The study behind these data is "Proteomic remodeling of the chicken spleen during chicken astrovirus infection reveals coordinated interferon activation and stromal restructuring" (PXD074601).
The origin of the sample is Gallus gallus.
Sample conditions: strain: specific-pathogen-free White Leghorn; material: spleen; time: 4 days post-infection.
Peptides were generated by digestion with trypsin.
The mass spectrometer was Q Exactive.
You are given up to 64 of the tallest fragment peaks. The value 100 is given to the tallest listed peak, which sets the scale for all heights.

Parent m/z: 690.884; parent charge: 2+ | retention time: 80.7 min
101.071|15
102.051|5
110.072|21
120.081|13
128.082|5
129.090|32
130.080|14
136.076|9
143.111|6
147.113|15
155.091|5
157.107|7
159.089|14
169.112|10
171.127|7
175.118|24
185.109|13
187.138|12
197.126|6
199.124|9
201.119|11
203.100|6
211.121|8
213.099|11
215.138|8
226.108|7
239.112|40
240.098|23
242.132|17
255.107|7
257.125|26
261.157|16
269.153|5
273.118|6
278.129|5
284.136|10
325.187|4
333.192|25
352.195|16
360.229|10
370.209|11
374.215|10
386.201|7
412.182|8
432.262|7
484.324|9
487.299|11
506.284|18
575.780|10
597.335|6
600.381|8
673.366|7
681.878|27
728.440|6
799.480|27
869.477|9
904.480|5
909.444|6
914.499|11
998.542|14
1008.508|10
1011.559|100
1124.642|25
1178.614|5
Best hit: QQLPDAQLLAQR
Confidence: near certain
Competing matches: none
Modified residues: none; Chemical formula: C59H101N19O19; Calculated monoisotopic mass: 1379.7521 Da; Matched intensity: 48%; From protein: Prostaglandin G/H synthase 1 (PTGS1, A0A1D5PM03); Position in protein: 172-183; Species: Gallus gallus; Measured neutral mass: 1379.753 Da
Assigned peaks:
a1	101.071
y1-H2O	157.107
y1	175.118
b2-H2O	239.112
b2-NH3	240.098
b2	257.125
b3-H2O	352.195
b3	370.209
y3	374.215
int. PDAQ	412.182
y4	487.299
y9++	506.284
y5	600.381
parent-H2O++	681.878
y6	728.440
y7	799.480
y8	914.499
y9	1011.559
y10	1124.642